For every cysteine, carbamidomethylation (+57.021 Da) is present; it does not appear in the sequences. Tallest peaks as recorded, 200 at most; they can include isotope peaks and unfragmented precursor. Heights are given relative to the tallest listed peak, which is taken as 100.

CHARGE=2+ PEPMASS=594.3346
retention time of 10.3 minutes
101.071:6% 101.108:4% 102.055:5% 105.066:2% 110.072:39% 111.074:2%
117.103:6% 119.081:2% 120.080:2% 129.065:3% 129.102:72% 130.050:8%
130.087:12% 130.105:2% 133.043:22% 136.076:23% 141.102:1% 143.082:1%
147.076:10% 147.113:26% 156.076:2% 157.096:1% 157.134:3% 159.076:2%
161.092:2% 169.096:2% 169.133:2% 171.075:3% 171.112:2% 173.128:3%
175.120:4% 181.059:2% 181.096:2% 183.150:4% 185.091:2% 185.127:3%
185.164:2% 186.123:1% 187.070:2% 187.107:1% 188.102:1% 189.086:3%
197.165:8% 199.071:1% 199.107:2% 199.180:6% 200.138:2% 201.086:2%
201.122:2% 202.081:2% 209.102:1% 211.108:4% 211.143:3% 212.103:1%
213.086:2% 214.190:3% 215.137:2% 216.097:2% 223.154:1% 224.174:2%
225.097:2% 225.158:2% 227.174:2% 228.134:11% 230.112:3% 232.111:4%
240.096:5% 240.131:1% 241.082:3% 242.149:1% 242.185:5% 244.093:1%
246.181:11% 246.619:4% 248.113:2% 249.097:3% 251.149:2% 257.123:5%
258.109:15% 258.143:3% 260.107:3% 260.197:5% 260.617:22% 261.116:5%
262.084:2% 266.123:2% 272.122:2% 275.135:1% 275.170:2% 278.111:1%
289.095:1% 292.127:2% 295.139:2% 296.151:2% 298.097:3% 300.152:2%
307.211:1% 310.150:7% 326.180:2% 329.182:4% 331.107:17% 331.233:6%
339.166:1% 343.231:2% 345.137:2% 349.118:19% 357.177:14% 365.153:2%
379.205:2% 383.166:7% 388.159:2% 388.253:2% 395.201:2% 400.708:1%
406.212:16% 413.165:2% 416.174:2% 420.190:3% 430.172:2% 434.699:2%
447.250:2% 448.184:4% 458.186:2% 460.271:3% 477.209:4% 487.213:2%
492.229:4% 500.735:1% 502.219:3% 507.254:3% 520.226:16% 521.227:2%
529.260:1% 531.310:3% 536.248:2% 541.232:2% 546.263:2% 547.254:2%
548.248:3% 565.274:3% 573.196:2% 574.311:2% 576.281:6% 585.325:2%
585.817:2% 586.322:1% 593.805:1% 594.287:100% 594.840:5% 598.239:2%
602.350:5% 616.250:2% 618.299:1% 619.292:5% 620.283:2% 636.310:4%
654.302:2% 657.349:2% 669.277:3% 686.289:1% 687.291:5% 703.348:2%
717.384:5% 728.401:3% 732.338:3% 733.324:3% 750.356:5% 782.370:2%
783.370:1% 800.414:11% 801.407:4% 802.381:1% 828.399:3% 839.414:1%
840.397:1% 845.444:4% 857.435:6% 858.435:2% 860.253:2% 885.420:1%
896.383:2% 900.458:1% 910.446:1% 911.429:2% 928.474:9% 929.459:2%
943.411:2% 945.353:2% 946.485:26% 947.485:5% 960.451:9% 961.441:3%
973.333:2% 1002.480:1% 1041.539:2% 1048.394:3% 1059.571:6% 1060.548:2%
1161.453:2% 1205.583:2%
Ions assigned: 147.113 = y1 +K, 260.197 = y2 +I, 331.233 = y3 +A, 460.271 = y4 +E, 531.310 = y5 +A, 602.350 = y6 +A, 717.384 = y7 +D, 845.444 = y8 +Q, 946.485 = y9 +T, 1059.571 = y10 +I, 242.185 = b2 +KI, 343.231 = b3 +T, 657.349 = b6 +QDA, 329.182 = b6^2, 728.401 = b7 +A, 857.435 = b8 +E, 928.474 = b9 +A, 1041.539 = b10 +I, 129.102 = y1-H2O, 130.087 = y1-NH3, 828.399 = y8-NH3, 929.459 = y9-NH3, 224.174 = b2-H2O, 225.158 = b2-NH3, 839.414 = b8-H2O, 840.397 = b8-NH3, 910.446 = b9-H2O, 911.429 = b9-NH3, 101.108 = a1, 214.190 = a2, 585.325 = p-H2O^2, 585.817 = p-NH3^2, 258.109 = int(DAA), 272.122 = int(AAE), 101.071 = Imm-Q, 102.055 = Imm-E, 130.105 = y1-H2O M+1, 586.322 = p-NH3^2 M+1, 858.435 = b8 M+1, 947.485 = y9 M+1
Sequence: KITQDAAEAIK (confidence 99%)
Modifications: none
Molecular formula: C51H90N14O18
Mass error: -0.9 ppm
Intensity explained: 28%
Bonds covered: 10 of 10
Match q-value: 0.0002
Protein match: Isocitrate dehydrogenase [NADP], mitochondrial (IDP1, P21954)
Location: 71-81
Specificity: one end was not made by the enzyme

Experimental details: Species of origin: Saccharomyces cerevisiae. The digestion used trypsin. Fragmentation by HCD; spectra measured on Q Exactive HF.